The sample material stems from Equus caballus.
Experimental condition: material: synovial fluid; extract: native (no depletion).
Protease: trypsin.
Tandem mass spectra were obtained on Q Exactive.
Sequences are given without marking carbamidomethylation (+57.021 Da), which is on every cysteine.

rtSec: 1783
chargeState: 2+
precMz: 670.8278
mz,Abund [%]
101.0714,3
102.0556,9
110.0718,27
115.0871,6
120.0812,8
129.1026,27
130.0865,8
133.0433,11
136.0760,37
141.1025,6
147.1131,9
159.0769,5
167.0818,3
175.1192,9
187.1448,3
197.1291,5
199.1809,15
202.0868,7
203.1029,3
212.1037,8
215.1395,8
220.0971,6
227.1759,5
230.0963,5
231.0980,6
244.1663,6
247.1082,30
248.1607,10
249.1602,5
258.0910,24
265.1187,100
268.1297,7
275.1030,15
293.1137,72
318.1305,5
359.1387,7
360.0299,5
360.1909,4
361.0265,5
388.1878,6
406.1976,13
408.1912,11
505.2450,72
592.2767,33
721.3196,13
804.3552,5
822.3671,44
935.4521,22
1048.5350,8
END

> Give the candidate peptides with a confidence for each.
EYLITESPCTK (99%)

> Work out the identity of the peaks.
102.0556	a1
129.1026	y1-18
130.0865	y1-17
133.0433	imm. C(cam)
136.0760	imm. Y
147.1131	y1
187.1448	int IT-28
197.1291	int IT-18
199.1809	int LI-28
203.1029	int TE-28
215.1395	int IT
227.1759	int LI
230.0963	int PC-28
231.0980	int TE
248.1607	y2
258.0910	int PC
265.1187	a2
275.1030	b2-18
293.1137	b2
318.1305	int TES
359.1387	int PCT
388.1878	b3-18
406.1976	b3
408.1912	y3
505.2450	y4
592.2767	y5
721.3196	y6
804.3552	y7-18
822.3671	y7
935.4521	y8
1048.5350	y9

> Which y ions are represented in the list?
y1, y2, y3, y4, y5, y6, y7, y8 and y9.

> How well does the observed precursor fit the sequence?
Calculation gives m/z 670.8238, hence an error of +6.0 ppm.

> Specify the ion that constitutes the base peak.
m/z 265.1187 is due to a2, that is, the first 2 residues (EY), charge 1+, minus CO.